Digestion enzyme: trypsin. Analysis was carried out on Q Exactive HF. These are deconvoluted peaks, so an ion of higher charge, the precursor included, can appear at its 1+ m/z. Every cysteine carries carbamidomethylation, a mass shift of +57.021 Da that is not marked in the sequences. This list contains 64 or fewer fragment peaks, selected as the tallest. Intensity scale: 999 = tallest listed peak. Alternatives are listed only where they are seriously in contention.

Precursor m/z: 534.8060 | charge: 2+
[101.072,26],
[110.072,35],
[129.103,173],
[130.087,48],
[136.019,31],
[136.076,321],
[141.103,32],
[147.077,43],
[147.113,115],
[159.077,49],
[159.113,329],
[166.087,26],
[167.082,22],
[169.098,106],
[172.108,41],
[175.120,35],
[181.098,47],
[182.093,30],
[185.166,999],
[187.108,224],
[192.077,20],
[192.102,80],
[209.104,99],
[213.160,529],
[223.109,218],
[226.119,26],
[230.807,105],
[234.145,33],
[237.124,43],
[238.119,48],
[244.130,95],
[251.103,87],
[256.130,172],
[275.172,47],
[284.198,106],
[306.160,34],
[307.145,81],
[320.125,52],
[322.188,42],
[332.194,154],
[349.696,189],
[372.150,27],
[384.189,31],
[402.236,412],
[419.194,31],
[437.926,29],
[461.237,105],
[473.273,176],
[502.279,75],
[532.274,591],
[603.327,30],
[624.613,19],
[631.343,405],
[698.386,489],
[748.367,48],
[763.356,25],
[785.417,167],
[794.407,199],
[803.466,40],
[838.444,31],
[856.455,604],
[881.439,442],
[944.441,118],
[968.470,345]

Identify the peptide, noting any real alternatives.
VIASPQAPASK (secure, 99%)

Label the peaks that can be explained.
- 147.113: y(1)+
- 234.145: y(2)+
- 402.236: y(4)+
- 473.273: y(5)+
- 698.386: y(7)+
- 349.696: y(7)++
- 785.417: y(8)+
- 856.455: y(9)+
- 213.160: b(2)+
- 284.198: b(3)+
- 129.103: y(1)-H2O+
- 130.087: y(1)-NH3+
- 838.444: y(9)-H2O+
- 185.166: a(2)+
- 141.103: int(AP-CO)
- 159.077: int(AS)
- 169.098: int(AP)
- 226.119: int(PQ)
- 238.119: int(ASP-H2O)
- 256.130: int(ASP)
- 384.189: int(ASPQ)
- 101.072: Imm-Q